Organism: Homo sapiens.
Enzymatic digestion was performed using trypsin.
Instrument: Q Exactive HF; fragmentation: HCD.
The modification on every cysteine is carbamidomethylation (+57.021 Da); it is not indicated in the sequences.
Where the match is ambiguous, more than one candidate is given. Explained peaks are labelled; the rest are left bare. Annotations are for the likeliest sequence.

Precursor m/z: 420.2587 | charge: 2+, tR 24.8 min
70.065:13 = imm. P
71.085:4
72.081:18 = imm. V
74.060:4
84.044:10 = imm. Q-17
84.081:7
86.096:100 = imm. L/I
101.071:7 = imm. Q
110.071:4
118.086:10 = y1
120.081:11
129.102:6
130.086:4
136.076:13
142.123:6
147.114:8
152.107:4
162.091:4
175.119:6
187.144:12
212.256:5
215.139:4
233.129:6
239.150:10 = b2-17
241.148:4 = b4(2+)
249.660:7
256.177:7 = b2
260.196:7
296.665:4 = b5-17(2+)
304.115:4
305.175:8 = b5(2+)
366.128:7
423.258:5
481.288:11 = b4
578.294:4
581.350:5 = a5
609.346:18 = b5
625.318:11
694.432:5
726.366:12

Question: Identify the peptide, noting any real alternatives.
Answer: VRPQQLV
Match probability: 85%

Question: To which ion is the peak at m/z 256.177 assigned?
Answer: It is b2 at m/z 256.177: the first 2 residues (VR), charge 1+.

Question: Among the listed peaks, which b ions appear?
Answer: b2, b4 and b5.